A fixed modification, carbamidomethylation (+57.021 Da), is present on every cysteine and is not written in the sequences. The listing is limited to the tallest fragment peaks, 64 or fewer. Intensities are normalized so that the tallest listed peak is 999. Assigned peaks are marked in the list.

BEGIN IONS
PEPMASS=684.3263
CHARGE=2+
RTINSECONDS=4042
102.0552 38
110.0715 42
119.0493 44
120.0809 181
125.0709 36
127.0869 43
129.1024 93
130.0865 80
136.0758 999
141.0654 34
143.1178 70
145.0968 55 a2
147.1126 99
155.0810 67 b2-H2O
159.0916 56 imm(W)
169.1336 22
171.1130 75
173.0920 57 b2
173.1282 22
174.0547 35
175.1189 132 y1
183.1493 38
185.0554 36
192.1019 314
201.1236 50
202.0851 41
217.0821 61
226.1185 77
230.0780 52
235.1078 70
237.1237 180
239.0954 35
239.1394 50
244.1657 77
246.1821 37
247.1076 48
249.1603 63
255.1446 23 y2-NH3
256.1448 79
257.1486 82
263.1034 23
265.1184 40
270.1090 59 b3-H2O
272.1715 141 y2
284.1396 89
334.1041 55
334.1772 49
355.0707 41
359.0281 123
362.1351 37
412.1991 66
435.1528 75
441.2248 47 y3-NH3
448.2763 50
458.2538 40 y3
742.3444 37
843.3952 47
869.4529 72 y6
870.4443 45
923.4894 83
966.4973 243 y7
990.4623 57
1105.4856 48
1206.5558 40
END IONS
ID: ATDNPWPQWPR (0.99)
Modified residues: none; Elemental formula: C63H86N18O17; Mass error: -2.8 ppm; Intensity explained: 19%; Order not fixed by the main ion series: A1-T2, D3-N4, W6-Q8

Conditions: The analysed material came from Phaeodactylum tricornutum. The study provides a reference proteome of the model diatom Phaeodactylum tricornutum under nitrogen shortage. Cells were grown for 7 days in triplicate flasks in nitrogen-rich (10N10P) or nitrate-free (00N10P) artificial seawater medium, and proteomes were compared by label-free quantitative proteomics. 20 µg protein stacked in NuPAGE gel, in-gel trypsin digestion, tip-based strong cation exchange into 4 fractions, C18 desalting; nanoLC (Reprosil C18, 140 min gradient) on Q Exactive HF, data-dependent MS/MS. Experimental condition: strain: Pt1 CCMP2561; material: cells; time: 7 days. Proteolytic enzyme: trypsin. These are HCD spectra acquired on Q Exactive HF.